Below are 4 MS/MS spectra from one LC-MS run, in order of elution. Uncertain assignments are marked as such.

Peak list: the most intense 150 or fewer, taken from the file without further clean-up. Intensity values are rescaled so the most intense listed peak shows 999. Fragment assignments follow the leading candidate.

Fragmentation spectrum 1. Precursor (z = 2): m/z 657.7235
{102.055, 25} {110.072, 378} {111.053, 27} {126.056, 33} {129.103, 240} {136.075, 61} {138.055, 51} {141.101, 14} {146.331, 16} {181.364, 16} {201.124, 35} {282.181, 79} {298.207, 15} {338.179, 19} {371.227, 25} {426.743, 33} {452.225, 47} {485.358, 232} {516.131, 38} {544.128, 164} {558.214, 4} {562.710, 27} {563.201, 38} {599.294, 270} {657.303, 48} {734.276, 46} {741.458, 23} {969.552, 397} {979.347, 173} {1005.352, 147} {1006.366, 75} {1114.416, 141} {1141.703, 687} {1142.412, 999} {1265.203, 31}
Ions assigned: none made
Likeliest peptide: not identified

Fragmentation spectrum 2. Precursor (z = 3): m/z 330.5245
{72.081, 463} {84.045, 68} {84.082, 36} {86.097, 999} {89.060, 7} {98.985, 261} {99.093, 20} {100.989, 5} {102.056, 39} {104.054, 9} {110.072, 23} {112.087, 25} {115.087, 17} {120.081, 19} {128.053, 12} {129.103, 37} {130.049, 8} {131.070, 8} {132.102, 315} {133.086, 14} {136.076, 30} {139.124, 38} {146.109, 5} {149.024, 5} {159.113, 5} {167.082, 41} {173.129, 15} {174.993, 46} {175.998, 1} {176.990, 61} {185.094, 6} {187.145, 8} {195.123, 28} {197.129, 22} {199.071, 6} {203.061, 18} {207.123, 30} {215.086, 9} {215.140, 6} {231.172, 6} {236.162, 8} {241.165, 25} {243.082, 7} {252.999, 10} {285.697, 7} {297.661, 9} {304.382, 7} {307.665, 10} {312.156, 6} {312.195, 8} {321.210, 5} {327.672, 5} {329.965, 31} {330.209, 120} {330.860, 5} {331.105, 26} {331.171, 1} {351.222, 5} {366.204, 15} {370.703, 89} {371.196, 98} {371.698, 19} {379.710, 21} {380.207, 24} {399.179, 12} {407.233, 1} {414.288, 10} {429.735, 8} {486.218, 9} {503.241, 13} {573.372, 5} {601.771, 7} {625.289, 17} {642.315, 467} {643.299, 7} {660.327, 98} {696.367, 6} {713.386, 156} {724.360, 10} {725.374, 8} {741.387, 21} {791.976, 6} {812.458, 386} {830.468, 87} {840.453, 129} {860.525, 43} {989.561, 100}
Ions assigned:
m/z 86.097: Imm-L/I
m/z 642.315: b5-H2O
m/z 72.081: Imm-V
m/z 132.102: y1
m/z 840.453: b7-H2O
m/z 989.561: parent
m/z 660.327: b5
m/z 371.196: b6-H2O²⁺
m/z 84.045: Imm-E-H2O
m/z 860.525: y7
m/z 102.056: a1
m/z 112.087: Imm-R-NH3
m/z 380.207: b6²⁺
m/z 741.387: b6-H2O
m/z 371.698: b6-H2O²⁺ isotope
m/z 399.179: b3-H2O
m/z 486.218: b4-H2O
m/z 104.054: Imm-M
m/z 429.735: b7²⁺
m/z 643.299: b5-NH3
m/z 243.082: b2-H2O
m/z 231.172: y2
m/z 573.372: y5
Likeliest peptide: EMRSRVVL
Assignment confidence: moderate

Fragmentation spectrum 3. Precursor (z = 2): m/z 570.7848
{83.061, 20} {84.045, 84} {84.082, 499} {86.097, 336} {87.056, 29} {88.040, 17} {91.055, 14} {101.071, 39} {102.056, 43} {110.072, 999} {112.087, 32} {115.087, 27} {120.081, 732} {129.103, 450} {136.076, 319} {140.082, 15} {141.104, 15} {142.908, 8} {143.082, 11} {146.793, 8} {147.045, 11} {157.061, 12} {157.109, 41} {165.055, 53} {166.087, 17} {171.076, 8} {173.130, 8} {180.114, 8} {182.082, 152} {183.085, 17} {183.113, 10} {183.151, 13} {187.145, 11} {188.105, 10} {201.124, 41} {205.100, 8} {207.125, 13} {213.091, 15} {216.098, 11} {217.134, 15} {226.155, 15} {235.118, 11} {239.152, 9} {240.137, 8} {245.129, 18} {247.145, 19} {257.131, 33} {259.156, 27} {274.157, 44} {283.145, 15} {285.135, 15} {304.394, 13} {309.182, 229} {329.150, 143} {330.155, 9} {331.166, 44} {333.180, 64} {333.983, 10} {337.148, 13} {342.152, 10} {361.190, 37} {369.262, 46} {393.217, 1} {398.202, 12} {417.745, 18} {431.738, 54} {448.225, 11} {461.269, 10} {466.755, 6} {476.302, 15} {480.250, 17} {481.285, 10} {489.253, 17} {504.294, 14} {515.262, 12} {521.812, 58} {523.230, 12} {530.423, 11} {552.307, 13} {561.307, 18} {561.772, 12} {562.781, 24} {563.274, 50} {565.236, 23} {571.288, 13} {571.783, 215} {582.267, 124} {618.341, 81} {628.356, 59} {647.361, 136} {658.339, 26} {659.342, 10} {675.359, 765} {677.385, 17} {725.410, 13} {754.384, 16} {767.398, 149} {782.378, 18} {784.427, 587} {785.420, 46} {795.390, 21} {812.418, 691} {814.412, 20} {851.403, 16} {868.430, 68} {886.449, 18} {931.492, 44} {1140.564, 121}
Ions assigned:
m/z 110.072: Imm-H
m/z 675.359: b6
m/z 120.081: Imm-F
m/z 812.418: b7
m/z 784.427: a7
m/z 86.097: Imm-L/I
m/z 136.076: Imm-Y
m/z 182.082: y1
m/z 329.150: y2
m/z 647.361: a6
m/z 1140.564: parent
m/z 618.341: b5
m/z 201.124: internal-SI
m/z 112.087: Imm-R-NH3
m/z 87.056: Imm-N
m/z 795.390: b7-NH3
m/z 183.085: y1 isotope
m/z 480.250: b8²⁺
m/z 285.135: internal-HF
m/z 476.302: a4
m/z 504.294: b4
m/z 523.230: y4
m/z 398.202: b7-NH3²⁺
m/z 183.113: internal-SI-H2O
m/z 330.155: y2 isotope
m/z 173.130: internal-SI-CO
Likeliest peptide: RFSINGHFY
Assignment confidence: high

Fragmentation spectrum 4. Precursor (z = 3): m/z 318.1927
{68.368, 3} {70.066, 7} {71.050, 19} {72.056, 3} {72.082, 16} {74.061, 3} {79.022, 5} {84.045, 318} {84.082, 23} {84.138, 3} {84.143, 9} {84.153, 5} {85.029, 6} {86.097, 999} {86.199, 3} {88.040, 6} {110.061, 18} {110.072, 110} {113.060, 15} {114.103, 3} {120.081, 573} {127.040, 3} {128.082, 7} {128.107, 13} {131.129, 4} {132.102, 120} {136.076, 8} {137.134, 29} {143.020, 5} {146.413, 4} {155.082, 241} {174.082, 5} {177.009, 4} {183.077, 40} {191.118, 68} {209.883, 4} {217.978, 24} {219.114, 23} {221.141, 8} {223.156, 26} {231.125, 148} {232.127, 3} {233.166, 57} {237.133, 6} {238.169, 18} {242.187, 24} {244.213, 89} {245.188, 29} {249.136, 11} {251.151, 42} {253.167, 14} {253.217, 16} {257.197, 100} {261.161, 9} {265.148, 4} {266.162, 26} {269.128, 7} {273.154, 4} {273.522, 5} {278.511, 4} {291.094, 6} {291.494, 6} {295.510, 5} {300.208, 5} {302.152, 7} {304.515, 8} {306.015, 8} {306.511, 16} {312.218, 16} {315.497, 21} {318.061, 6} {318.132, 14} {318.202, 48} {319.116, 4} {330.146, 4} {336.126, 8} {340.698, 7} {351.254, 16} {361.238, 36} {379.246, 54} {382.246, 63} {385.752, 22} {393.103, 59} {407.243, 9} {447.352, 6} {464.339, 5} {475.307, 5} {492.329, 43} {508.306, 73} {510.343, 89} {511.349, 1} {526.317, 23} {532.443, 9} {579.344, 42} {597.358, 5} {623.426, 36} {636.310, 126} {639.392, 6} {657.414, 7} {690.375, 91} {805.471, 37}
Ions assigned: none made
Likeliest peptide: no peptide assigned

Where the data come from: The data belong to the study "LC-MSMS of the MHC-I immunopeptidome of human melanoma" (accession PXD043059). The analysed material came from Homo sapiens. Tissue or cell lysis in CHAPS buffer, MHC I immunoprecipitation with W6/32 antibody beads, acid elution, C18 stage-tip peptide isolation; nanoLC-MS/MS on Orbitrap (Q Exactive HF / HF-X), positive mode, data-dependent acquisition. Recorded for this sample: extract: MHC class I immunoprecipitated peptides. Measurement was carried out with no protease digestion.